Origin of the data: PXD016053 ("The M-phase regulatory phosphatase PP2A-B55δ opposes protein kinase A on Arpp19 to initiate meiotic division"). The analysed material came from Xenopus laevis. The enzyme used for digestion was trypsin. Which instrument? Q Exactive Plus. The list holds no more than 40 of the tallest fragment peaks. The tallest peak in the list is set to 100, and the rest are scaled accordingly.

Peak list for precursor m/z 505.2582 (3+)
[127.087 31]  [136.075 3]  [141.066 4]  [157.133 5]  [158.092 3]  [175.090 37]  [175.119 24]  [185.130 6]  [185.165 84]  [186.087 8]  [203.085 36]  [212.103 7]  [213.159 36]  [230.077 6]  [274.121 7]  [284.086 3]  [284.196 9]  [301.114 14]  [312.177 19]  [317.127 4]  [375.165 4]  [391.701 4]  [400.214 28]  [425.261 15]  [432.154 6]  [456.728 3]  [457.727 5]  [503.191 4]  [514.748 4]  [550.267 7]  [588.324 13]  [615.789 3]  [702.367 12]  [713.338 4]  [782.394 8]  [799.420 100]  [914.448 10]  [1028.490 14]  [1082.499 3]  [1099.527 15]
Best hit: VLAMANDPNYLHR
Confidence in the match: 99%
Modified residues: none
Elemental formula: C66H104N20O19S
Error: +1.3 ppm
Bond coverage: 11 of 12
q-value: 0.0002
Fragment assignments: y6 (799.42) | a2 (185.17) | internal AM-CO (175.09) | internal AM (203.09) | b2 (213.16) | y6 2+ (400.21) | y1 (175.12) | y2 (312.18) | y9 (1099.53) | y3 (425.26) | y8 (1028.49) | internal AND (301.11) | y4 (588.32) | y5 (702.37) | y7 (914.45) | b3 (284.20) | internal AN (186.09) | y6-NH3 (782.39) | internal PN (212.10) | internal AMA (274.12) | y9 2+ (550.27) | internal MAND (432.15) | internal LA (185.13) | internal ND (230.08) | internal LA-CO (157.13) | y7 2+ (457.73) | y8 2+ (514.75) | internal PNY (375.17) | internal MAN (317.13) | y6-NH3 2+ (391.70) | y9-NH3 (1082.50) | y10 2+ (615.79) | imm(Y) (136.08) | y1-NH3 (158.09)